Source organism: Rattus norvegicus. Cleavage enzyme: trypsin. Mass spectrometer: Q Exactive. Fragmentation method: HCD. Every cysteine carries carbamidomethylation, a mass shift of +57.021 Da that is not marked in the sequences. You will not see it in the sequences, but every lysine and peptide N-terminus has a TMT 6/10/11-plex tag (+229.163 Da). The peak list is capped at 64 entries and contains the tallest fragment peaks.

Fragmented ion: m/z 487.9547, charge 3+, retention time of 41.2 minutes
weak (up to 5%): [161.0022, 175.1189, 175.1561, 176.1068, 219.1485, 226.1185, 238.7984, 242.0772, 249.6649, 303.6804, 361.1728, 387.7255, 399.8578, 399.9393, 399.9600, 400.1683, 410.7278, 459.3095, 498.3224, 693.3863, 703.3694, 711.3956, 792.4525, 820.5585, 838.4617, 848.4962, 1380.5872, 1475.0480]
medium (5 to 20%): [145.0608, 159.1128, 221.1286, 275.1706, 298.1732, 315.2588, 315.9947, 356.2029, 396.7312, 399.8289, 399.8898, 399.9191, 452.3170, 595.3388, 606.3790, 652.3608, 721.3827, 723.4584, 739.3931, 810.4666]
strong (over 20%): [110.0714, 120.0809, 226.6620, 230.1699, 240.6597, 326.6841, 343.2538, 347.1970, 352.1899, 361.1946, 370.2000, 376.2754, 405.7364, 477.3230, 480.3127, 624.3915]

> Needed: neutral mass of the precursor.
1460.842 Da, the result of (m/z minus 1.00728) times 3.

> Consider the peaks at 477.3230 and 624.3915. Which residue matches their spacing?
The gap amounts to 147.0685; the matching residue is phenylalanine (F) at residue mass 147.0684.

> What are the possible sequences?
IHN[Deamidated]GSVFTK
Certainty: very strong

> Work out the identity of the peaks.
* 376.2754 = y1+
* 477.3230 = y2+
* 624.3915 = y3+
* 723.4584 = y4+
* 343.2538 = b1+
* 480.3127 = b2+
* 240.6597 = b2++
* 595.3388 = b3+
* 298.1732 = b3++
* 652.3608 = b4+
* 326.6841 = b4++
* 739.3931 = b5+
* 370.2000 = b5++
* 838.4617 = b6+
* 459.3095 = y2-H2O+
* 606.3790 = y3-H2O+
* 721.3827 = b5-H2O+
* 361.1946 = b5-H2O++
* 410.7278 = b6-H2O++
* 315.2588 = a1+
* 452.3170 = a2+
* 711.3956 = a5+
* 810.4666 = a6+
* 145.0608 = int. GS
* 110.0714 = immonium H
* 120.0809 = immonium F
* 230.1699 = whole tag